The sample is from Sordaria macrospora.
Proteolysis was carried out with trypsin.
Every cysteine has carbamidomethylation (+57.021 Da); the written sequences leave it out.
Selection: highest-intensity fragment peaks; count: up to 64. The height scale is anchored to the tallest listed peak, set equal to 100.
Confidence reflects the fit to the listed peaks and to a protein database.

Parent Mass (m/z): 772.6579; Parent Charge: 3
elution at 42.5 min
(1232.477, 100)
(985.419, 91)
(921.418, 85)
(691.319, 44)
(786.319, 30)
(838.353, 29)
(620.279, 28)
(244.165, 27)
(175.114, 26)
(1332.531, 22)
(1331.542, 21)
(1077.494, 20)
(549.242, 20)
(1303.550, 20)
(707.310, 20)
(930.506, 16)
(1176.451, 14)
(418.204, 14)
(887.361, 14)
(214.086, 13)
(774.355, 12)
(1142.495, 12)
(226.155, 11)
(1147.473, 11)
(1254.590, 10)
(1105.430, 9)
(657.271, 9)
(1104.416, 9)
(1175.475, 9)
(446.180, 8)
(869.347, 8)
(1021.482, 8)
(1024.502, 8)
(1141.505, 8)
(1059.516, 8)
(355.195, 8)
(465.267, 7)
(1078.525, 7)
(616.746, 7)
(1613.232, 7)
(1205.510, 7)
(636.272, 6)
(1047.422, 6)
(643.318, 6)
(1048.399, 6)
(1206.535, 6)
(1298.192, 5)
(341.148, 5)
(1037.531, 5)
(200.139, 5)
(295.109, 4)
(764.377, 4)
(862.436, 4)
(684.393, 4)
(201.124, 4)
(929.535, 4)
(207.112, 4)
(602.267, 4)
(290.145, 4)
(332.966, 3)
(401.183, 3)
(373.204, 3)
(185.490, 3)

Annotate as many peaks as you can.
290.145  y2
295.109  FM[Oxidation] internal
401.183  y3-NH3
418.204  y3
446.180  b3
549.242  y4
602.267  y5-H2O
616.746  b11^2
620.279  y5
657.271  b5
691.319  y6
774.355  y7-CH4SO
786.319  b6
838.353  y7
869.347  b7-H2O
887.361  b7
921.418  y8-CH4SO
985.419  y8
1104.416  b9
1141.505  y10
1232.477  b11
1303.550  a12
1331.542  b12

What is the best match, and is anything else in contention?
RECPNETCGAGVFM[Oxidation]AAMQDR
Conf.: confident, 98%
Next best: n/a

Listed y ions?
y2, y3, y4, y5, y6, y7, y8 and y10.